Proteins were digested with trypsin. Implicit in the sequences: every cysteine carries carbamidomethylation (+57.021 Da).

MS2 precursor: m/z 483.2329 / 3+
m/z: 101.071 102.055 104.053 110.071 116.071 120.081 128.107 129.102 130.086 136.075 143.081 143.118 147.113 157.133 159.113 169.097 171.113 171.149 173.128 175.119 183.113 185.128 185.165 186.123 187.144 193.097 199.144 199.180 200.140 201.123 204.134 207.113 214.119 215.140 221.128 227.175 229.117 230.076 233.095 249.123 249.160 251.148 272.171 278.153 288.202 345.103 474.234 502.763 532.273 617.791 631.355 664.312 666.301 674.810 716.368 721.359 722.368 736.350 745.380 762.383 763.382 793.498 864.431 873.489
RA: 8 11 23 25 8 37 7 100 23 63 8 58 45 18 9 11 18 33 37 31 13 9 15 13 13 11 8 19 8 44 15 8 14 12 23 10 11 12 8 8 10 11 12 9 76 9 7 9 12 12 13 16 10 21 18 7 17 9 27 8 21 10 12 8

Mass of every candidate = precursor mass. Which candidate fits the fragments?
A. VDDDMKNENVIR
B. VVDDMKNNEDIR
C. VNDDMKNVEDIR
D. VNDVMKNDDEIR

VNDDMKNVEDIR, listed as C. b and y ions matched: 3 for A, 5 for B, 8 for C and 6 for D.

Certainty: confident
Ion assignments: 288.202 y2, 175.119 y1, 745.380 y6, 104.053 imm. M, 674.810 y11^2, 214.119 b2, 186.123 a2, 617.791 y10^2, 532.273 y4, 102.055 imm. E, 666.301 y11-NH3^2, 502.763 y8^2, 345.103 internal NDD